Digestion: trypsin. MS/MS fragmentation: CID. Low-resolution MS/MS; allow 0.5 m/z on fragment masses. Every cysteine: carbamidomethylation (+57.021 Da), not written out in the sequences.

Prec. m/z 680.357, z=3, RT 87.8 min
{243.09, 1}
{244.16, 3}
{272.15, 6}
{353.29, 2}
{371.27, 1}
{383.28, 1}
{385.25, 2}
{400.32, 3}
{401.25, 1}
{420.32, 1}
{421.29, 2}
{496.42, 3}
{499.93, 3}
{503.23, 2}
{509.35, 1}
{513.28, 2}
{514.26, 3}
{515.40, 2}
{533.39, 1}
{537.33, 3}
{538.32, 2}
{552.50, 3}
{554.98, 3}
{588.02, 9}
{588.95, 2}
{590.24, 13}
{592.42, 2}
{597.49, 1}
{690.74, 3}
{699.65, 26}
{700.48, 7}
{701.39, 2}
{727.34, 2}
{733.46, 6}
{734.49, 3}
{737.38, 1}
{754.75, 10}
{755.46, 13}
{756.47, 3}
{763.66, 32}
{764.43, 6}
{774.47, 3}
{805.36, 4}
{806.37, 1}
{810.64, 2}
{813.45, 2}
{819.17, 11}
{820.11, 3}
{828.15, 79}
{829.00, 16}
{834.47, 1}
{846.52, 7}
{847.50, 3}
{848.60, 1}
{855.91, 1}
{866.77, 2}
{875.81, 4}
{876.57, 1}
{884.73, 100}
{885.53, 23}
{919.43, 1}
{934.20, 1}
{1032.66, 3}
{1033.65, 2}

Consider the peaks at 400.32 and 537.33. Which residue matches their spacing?
Observed difference: 137.01. Matching residue: histidine (H). Residue mass: 137.06.

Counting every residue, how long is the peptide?
The peptide has 18 residues.

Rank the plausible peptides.
DGVIEQIGTPSEIYHRPK
Conf.: 0.99
Other candidates: none close

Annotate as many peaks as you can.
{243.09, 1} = ?
{244.16, 3} = ?
{272.15, 6} = b3+
{353.29, 2} = ?
{371.27, 1} = ?
{383.28, 1} = ?
{385.25, 2} = b4+
{400.32, 3} = y3+
{401.25, 1} = ?
{420.32, 1} = ?
{421.29, 2} = ?
{496.42, 3} = ?
{499.93, 3} = ?
{503.23, 2} = ?
{509.35, 1} = ?
{513.28, 2} = ?
{514.26, 3} = b5+
{515.40, 2} = ?
{533.39, 1} = ?
{537.33, 3} = y4+
{538.32, 2} = ?
{552.50, 3} = ?
{554.98, 3} = ?
{588.02, 9} = ?
{588.95, 2} = ?
{590.24, 13} = y15+++
{592.42, 2} = ?
{597.49, 1} = ?
{690.74, 3} = ?
{699.65, 26} = y12++
{700.48, 7} = ?
{701.39, 2} = ?
{727.34, 2} = ?
{733.46, 6} = ?
{734.49, 3} = ?
{737.38, 1} = ?
{754.75, 10} = y13-H2O++ or y13-NH3++
{755.46, 13} = b7+
{756.47, 3} = b7+ M+1
{763.66, 32} = y13++
{764.43, 6} = ?
{774.47, 3} = ?
{805.36, 4} = ?
{806.37, 1} = ?
{810.64, 2} = ?
{813.45, 2} = y6+
{819.17, 11} = y14-H2O++
{820.11, 3} = ?
{828.15, 79} = y14++
{829.00, 16} = ?
{834.47, 1} = ?
{846.52, 7} = ?
{847.50, 3} = ?
{848.60, 1} = ?
{855.91, 1} = ?
{866.77, 2} = ?
{875.81, 4} = ?
{876.57, 1} = ?
{884.73, 100} = y15++
{885.53, 23} = ?
{919.43, 1} = ?
{934.20, 1} = ?
{1032.66, 3} = ?
{1033.65, 2} = ?

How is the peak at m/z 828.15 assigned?
m/z 828.15 corresponds to y14++, i.e. the last 14 residues (EQIGTPSEIYHRPK), charge 2+.

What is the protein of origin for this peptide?
Histidinol phosphatase (B9G79_12615, A0A1Z3NA45, Bdellovibrio bacteriovorus), residues 209 to 226.

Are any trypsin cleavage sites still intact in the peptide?
There are none.